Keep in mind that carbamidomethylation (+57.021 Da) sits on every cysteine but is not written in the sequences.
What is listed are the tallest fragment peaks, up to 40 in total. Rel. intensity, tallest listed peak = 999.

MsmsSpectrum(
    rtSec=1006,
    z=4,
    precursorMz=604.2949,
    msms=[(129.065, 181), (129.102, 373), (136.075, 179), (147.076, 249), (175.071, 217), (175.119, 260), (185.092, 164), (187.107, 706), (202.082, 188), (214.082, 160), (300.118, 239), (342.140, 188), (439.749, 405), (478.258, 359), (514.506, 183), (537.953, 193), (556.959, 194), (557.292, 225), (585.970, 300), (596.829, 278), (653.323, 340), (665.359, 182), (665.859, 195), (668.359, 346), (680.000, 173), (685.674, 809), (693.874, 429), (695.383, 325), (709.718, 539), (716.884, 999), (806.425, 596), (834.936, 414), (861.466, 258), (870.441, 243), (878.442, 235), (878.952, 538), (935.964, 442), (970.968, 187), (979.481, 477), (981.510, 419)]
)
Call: SSGGAPSN[Deamidated]SGPQGHGEIHRVPTQR (high, 90%)
PTMs: deamidation on N8
Molecular formula: C98H156N36O36
Intensity explained: 53%
Backbone bonds with an ion: 11 of 23
From protein: Protein FAM162B (FAM162B, Q5T6X4)
Residues: 44-67
Organism: Homo sapiens
Measured neutral mass: 2413.150 Da
Residues whose order the peaks leave open: G3-A5, P11-Q12, G15-Q23
Interpreted peaks:
  129.065 int GA
  147.076 a2
  175.071 b2
  175.119 y1
  185.092 int PS
  202.082 int SGG
  214.082 b3-H2O
  300.118 int PSN[Deamidated]
  342.140 b5-H2O
  537.953 y14+++
  556.959 y15+++
  557.292 y15+++ isotope
  585.970 y16+++
  596.829 y10++
  653.323 y18+++
  665.359 y11++
  665.859 y11++ isotope
  685.674 y19+++
  693.874 y12++
  806.425 y14++
  834.936 y15++
  935.964 y17++
  970.968 y18-NH3++
  979.481 y18++

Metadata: Organism(s): Homo sapiens. The sample: clinical group: histologically normal; time: fetal; material: heart; extract: basic reversed-phase peptide fractionation; method: basic reversed-phase fractionation, LTQ Orbitrap Elite; fraction: 06. Note that fragmentation was by HCD.